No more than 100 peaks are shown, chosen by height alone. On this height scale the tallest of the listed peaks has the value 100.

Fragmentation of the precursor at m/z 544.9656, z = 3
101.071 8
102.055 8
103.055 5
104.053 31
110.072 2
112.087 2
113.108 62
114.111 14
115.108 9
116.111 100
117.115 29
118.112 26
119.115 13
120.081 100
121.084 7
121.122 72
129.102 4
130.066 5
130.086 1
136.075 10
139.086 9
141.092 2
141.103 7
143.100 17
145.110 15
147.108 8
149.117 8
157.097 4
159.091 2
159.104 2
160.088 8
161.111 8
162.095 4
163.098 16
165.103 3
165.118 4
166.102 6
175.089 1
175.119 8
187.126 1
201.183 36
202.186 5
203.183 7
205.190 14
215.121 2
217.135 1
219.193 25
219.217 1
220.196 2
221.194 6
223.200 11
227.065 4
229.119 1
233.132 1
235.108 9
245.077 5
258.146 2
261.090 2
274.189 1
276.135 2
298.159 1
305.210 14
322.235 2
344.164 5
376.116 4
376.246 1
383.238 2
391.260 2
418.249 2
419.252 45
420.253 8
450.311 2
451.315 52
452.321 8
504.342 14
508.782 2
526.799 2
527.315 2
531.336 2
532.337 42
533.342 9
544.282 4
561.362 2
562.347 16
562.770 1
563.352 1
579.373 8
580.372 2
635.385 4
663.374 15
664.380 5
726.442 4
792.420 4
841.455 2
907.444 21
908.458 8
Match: [iTRAQ8plex]-NLMEDFQK[iTRAQ8plex] (high)
Formula: C58[13C]14H117N17[15N]2O21S
Theoretical neutral mass: 1631.8803 Da
Precursor error: -3.2 ppm
Neutral mass: 1631.875 Da
Peak labels: 451.315 (y1); 579.373 (y2); 726.442 (y3); 419.252 (b1); 532.337 (b2); 663.374 (b3); 792.420 (b4); 907.444 (b5); 561.362 (y2-18); 562.347 (y2-17); 391.260 (a1); 504.342 (a2); 635.385 (a3); 227.065 (internal ED-18); 245.077 (internal ED); 261.090 (internal ME); 276.135 (internal FQ); 376.116 (internal MED); 101.071 (Q immonium); 102.055 (E immonium); 104.053 (M immonium); 305.210 (whole tag); 113.108 (reporter ion); 114.111 (reporter ion); 115.108 (reporter ion); 116.111 (reporter ion); 117.115 (reporter ion); 118.112 (reporter ion); 119.115 (reporter ion); 121.122 (reporter ion); 420.253 (b1 13C); 452.321 (y1 13C); 533.342 (b2 13C); 563.352 (y2-17 13C); 580.372 (y2 13C); 664.380 (b3 13C)

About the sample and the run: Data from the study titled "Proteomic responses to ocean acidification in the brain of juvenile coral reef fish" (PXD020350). Sample: Acanthochromis polyacanthus. The protein sample was treated with trypsin for digestion. Measured on Q Exactive HF.